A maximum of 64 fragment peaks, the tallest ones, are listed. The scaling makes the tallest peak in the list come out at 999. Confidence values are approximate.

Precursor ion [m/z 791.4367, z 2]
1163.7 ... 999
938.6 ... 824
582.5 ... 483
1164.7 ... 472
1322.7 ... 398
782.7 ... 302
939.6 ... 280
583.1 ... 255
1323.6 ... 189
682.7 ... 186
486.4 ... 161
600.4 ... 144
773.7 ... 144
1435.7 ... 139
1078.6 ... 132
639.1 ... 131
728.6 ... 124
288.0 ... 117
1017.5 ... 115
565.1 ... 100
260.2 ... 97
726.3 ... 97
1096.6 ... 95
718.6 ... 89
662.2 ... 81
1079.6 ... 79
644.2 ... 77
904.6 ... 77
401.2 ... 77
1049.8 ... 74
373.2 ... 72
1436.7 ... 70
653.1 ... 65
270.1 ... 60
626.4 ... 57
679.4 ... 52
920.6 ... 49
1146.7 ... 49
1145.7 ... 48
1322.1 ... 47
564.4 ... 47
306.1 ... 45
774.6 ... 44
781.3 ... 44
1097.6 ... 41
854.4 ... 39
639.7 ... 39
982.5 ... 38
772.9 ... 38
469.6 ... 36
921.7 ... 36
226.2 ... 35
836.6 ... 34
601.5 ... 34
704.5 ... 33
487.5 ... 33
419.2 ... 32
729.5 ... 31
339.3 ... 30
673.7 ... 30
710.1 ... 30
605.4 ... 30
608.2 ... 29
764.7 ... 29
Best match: MSSLPQPIKNPEIK - confident
Molecular formula: C70H120N18O21S
Precursor mass error: -0.5 ppm
Share of listed intensity explained: 79%
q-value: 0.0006
Species: Magallana gigas
Neutral mass: 1580.859 Da
Residues whose order the peaks leave open: P5-Q6, P7-I8, P11-E12
Marked peaks: 260.2 = y2, 288.0 = b3-H2O, 306.1 = b3, 401.2 = b4-H2O, 419.2 = b4, 486.4 = y4, 487.5 = y4 isotope, 582.5 = y10++, 600.4 = y5, 601.5 = y5 isotope, 626.4 = b6-H2O, 639.1 = y11++, 644.2 = b6, 662.2 = b12++, 682.7 = y12++, 718.6 = b13++, 726.3 = y13++, 728.6 = y6, 729.5 = y6 isotope, 782.7 = precursor-H2O++, 836.6 = b8-H2O, 854.4 = b8, 920.6 = y8-H2O, 921.7 = y8-H2O isotope, 938.6 = y8, 939.6 = y8 isotope, 982.5 = b9, 1078.6 = b10-H2O, 1096.6 = b10, 1097.6 = b10 isotope, 1145.7 = y10-H2O, 1146.7 = y10-NH3, 1163.7 = y10, 1164.7 = y10 isotope, 1322.7 = b12, 1323.6 = b12 isotope, 1435.7 = b13, 1436.7 = b13 isotope

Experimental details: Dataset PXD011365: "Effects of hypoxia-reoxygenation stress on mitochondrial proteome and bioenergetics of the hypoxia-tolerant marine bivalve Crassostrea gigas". Source species: Magallana gigas. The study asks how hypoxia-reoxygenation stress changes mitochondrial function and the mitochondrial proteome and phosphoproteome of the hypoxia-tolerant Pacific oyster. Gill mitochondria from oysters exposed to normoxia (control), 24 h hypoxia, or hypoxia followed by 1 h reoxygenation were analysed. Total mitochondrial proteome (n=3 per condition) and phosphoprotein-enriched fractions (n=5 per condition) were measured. The sample: material: gill mitochondria. Peptides were generated by digestion with trypsin. The technique used to fragment the peptides was CID. Fragment masses are of low resolution, good to about 0.5 m/z.